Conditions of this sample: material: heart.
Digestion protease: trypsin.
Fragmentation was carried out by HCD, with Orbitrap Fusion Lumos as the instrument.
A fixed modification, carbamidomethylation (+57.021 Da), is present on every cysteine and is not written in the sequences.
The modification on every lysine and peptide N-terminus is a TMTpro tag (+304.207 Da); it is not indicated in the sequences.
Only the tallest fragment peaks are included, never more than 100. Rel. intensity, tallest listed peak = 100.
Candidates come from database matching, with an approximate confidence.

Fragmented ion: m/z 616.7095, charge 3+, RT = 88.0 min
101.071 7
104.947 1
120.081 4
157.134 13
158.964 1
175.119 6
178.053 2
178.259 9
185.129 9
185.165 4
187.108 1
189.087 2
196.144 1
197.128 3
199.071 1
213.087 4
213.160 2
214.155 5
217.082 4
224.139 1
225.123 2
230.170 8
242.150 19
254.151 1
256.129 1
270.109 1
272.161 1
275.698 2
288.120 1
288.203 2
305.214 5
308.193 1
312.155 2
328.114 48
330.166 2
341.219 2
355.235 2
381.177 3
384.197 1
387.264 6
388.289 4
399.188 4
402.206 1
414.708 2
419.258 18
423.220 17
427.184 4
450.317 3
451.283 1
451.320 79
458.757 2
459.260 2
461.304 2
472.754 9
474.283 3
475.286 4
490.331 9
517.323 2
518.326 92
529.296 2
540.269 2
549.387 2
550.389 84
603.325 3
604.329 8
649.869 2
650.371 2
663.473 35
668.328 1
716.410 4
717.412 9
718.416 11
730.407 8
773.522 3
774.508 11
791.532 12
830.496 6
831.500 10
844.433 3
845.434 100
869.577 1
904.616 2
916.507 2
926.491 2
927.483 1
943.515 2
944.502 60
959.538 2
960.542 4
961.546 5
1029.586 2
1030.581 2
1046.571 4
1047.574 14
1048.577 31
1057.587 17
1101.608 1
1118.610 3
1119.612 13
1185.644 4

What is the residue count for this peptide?
Peptide length = 11 residues.

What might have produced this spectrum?
NVPDDVLQLVK [99%]

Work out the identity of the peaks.
101.071 imm. Q; 185.165 internal VL-CO; 197.128 internal VP; 213.087 internal PD; 213.160 internal VL; 214.155 internal LQ-CO; 242.150 internal LQ; 275.698 y2++; 305.214 intact tag; 312.155 internal VPD; 328.114 internal PDD; 341.219 internal VLQ; 355.235 internal LQL; 419.258 b1; 427.184 internal VPDD; 451.320 y1; 490.331 a2; 518.326 b2; 540.269 internal PDDVL; 550.389 y2; 663.473 y3; 668.328 internal PDDVLQ; 730.407 b4; 773.522 y4-H2O; 774.508 y4-NH3; 791.532 y4; 845.434 b5; 904.616 y5; 916.507 a6; 926.491 b6-H2O; 927.483 b6-NH3; 944.502 b6; 1029.586 a7; 1030.581 a7 M+1; 1057.587 b7; 1185.644 b8

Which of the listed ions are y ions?
y1, y2, y3, y4 and y5.

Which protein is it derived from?
Dipeptidase 1 (Dpep1, P31428), residues 247 to 257.

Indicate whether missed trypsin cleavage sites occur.
The peptide contains none.

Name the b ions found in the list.
b1, b2, b4, b5, b6, b7 and b8.